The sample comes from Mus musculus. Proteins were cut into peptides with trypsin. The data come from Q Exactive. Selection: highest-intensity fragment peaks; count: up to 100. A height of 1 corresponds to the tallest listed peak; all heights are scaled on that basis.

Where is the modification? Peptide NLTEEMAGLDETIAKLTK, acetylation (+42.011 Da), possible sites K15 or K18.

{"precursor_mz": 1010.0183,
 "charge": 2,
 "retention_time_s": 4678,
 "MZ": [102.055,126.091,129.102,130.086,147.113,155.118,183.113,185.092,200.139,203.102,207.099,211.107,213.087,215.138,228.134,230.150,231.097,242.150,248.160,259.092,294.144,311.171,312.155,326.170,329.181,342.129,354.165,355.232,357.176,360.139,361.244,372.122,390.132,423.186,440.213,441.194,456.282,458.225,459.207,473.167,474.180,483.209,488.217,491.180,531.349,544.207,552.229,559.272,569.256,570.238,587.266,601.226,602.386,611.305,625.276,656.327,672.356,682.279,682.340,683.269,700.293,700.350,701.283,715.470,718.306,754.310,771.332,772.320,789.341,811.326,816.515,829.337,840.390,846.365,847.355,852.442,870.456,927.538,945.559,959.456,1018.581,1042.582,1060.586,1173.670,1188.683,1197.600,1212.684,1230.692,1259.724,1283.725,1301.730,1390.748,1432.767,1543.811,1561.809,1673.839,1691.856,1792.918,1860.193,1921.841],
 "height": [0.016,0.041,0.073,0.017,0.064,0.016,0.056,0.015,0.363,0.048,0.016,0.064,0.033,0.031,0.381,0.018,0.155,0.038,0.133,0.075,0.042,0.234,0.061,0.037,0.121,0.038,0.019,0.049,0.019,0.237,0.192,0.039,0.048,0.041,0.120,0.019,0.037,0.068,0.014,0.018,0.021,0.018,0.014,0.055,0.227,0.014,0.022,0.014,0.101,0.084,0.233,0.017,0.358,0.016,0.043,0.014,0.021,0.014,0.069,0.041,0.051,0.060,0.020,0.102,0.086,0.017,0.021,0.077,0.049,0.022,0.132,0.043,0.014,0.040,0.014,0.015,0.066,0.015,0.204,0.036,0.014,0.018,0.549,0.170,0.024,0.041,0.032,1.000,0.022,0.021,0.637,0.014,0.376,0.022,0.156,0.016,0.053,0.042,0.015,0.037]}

Looking at y1 at 147.113, y2 at 248.160 and y3 at 361.244, the match is with K15, not with K18. Modified at K15: NLTEEMAGLDETIAK(ac)LTK.

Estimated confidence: 0.99
Assignments: y11 1230.692, y12 1301.730, y9 1060.586, b2 228.134, y13 1432.767, a2 200.139, y5 602.386, int. TEE 360.139, b3-H2O 311.171, b5 587.266, y4 531.349, y8 945.559, y3 361.244, y10 1173.670, y14 1561.809, int. TE 231.097, y2 248.160, y7 816.515, b3 329.181, b4-H2O 440.213, y6 715.470, b5-H2O 569.256, b6 718.306, b5-NH3 570.238, b7-NH3 772.320, int. EE 259.092, y1-H2O 129.102, b4 458.225, y1 147.113, b2-NH3 211.107, b3-NH3 312.155, int. TEEM 491.180, b6-H2O 700.293, b7 789.341, int. IAK(ac) 355.232, int. TE-CO 203.102, int. EEM 390.132, b8-NH3 829.337, imm. K(ac)-NH3 126.091, b8 846.365, int. EEM-H2O 372.122, int. TEE-H2O 342.129, int. AK(ac) 242.150, int. TIAK(ac) 456.282, b9 959.456, int. TE-H2O 213.087, y11-H2O 1212.684, int. LT 215.138, y14-H2O 1543.811, y12-H2O 1283.725, b7-H2O 771.332, b6-NH3 701.283, int. AGLD 357.176, b4-NH3 441.194, y9-H2O 1042.582, y2-H2O 230.150, y1-NH3 130.086, imm. E 102.055, y15-NH3 1673.839, a5 559.272, int. LDET 459.207